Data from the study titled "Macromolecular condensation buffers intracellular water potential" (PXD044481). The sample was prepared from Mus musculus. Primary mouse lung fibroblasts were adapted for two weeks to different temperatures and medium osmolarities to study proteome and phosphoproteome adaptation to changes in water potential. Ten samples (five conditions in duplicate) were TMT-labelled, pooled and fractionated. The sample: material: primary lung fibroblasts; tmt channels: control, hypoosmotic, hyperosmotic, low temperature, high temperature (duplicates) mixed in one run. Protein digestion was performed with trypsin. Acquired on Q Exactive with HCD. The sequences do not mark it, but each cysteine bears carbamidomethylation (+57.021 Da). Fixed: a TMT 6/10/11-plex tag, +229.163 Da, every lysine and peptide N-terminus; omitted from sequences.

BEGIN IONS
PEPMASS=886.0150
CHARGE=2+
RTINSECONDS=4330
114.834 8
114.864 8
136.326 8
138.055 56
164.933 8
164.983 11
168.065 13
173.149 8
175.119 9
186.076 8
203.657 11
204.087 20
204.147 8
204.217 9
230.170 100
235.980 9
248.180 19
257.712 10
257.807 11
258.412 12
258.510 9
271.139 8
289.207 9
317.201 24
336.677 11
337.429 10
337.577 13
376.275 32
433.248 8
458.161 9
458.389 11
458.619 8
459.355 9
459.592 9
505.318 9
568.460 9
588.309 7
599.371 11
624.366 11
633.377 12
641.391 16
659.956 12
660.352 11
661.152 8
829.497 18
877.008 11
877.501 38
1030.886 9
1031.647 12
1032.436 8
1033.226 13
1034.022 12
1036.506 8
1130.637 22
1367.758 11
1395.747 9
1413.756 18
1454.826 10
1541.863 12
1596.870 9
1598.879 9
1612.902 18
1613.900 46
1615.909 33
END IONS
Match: SPARPGFPVQEK
Match confidence: firm, 99%
Mods: only the fixed ones | Formula: C75[13C]8H133N19[15N]2O21 | Theoretical neutral mass: 1770.0194 Da | Error: -2.2 ppm | Share of listed intensity explained: 35% | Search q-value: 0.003 | From protein: Fibulin-2 (Fbln2, P37889) | Position in protein: 303-314 | Precursor neutral mass: 1770.015 Da | Order not shown by the fragments: P2-R4, P5-F7, P8-V9
Fragment ions: 230.17 -> whole tag, 289.21 -> a1, 317.20 -> b1, 376.28 -> y1, 505.32 -> y2, 624.37 -> b4-NH3, 633.38 -> y3, 641.39 -> b4, 829.50 -> y5, 877.01 -> parent-H2O++, 877.50 -> parent-NH3++, 1130.64 -> y8, 1367.76 -> a11, 1395.75 -> b11, 1454.83 -> y11